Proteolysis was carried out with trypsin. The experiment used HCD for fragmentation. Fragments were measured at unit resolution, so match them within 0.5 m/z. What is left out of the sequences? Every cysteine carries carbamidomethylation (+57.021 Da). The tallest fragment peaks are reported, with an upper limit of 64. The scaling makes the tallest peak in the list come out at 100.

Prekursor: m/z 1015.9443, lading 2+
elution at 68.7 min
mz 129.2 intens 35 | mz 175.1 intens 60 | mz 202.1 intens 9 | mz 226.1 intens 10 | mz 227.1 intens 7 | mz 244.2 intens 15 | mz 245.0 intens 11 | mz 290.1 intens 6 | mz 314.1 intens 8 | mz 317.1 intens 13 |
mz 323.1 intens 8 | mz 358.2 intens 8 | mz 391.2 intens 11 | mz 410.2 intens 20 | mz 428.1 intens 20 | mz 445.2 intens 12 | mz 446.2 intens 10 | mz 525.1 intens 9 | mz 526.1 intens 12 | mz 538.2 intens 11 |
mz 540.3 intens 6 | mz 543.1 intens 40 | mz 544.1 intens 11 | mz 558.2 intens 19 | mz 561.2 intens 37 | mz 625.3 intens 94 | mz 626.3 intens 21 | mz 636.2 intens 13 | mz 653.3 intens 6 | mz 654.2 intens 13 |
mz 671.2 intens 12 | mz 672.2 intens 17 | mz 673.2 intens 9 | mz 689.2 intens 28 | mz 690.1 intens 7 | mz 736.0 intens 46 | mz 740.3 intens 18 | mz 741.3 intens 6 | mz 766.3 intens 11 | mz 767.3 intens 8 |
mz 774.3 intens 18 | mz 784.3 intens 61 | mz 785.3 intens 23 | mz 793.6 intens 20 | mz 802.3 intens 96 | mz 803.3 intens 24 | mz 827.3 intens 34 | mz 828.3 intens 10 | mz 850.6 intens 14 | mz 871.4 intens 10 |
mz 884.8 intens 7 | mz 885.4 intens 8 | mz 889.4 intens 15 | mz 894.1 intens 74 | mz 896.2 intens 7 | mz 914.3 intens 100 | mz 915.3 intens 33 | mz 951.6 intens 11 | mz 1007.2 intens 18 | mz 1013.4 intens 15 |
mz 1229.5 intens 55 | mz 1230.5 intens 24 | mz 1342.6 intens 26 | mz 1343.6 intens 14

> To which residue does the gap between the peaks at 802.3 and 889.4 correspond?
Between the peaks lies a gap of 87.1, matching serine (S), for which the residue mass is 87.0.

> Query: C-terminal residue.
R = arginine.

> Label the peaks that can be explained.
y1 at 175.1, y2 at 290.1, y3 at 391.2, y4 at 538.2, y5 at 625.3, y6 at 740.3, y7 at 827.3, y8 at 914.3, y9 at 1013.4, y11 at 1229.5, y12 at 1342.6, y13²⁺ at 736.0, y14²⁺ at 793.6, y15²⁺ at 850.6, y16²⁺ at 894.1, y17²⁺ at 951.6, b2 at 245.0, b5 at 561.2, b6 at 689.2, b7 at 802.3, b8 at 889.4, y16-H2O²⁺ at 884.8, b3-H2O at 314.1, b4-H2O at 428.1, b5-H2O at 543.1, b6-H2O at 671.2, b6-NH3 at 672.2, b7-H2O at 784.3, b8-H2O at 871.4, a7 at 774.3, p-H2O²⁺ at 1007.2, y5 M+1 at 626.3, b6-NH3 M+1 at 673.2, b6 M+1 at 690.1, y6 M+1 at 741.3, b7 M+1 at 803.3, y7 M+1 at 828.3, y8 M+1 at 915.3, y11 M+1 at 1230.5, y12 M+1 at 1343.6

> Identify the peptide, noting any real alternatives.
EDSNDKISEVSSDSFTDR (prob. 99%)

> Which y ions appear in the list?
y1, y2, y3, y4, y5, y6, y7, y8, y9, y11, y12, y13, y14, y15, y16 and y17.

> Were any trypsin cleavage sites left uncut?
1 found, after K6.